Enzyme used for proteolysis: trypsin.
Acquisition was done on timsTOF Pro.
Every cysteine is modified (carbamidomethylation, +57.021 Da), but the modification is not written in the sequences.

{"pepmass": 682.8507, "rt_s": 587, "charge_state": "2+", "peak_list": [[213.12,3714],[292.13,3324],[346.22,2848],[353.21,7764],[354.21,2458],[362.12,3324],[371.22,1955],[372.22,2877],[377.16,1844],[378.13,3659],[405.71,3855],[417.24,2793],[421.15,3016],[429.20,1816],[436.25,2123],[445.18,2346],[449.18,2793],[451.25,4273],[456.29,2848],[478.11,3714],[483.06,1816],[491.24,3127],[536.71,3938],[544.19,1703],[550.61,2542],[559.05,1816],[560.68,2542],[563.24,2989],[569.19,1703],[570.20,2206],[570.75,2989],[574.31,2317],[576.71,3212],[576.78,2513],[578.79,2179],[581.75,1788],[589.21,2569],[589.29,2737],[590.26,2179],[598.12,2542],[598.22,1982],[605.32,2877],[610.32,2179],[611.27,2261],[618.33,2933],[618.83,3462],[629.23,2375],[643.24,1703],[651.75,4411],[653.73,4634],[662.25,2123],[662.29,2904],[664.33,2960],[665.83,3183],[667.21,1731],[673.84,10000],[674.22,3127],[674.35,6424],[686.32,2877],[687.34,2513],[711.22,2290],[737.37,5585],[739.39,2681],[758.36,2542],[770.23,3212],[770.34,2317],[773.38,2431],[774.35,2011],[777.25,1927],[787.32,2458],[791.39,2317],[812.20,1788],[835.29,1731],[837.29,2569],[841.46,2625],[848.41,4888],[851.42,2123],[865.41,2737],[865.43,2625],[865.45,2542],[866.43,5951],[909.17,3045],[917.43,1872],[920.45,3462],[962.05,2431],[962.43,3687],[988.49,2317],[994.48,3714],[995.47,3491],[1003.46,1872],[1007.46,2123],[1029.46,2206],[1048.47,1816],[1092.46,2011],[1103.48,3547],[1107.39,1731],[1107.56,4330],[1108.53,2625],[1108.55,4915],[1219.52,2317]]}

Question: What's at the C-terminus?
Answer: It is lysine (K).

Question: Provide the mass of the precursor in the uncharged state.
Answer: The m/z less the proton mass (1.00728), all multiplied by 2, is 1363.687 Da.

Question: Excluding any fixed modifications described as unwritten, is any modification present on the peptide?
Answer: Modifications to report: none.

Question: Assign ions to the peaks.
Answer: 574.31 [y5] | 737.37 [y6] | 865.45 [y7] | 994.48 [y8] | 1107.56 [y9] | 618.33 [y10++] | 371.22 [b3] | 791.39 [b6] | 1048.47 [b8] | 848.41 [y7-NH3] | 353.21 [b3-H2O] | 610.32 [b5-H2O] | 773.38 [b6-H2O] | 774.35 [b6-NH3] | 673.84 [precursor-H2O++] | 674.35 [precursor-NH3++] | 618.83 [y10++ M+1] | 1108.55 [y9 M+1]

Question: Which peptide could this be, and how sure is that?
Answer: {"EKIEQYQEGLK": 0.99}

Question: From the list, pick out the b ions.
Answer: b3, b6 and b8.

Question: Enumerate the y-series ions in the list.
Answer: y5, y6, y7, y8, y9 and y10.

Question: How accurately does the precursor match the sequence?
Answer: The theoretical m/z is 682.8564, which gives an error of -8.4 ppm.

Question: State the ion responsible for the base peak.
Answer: That peak, m/z 673.84, is precursor-H2O++: the whole peptide after loss of water.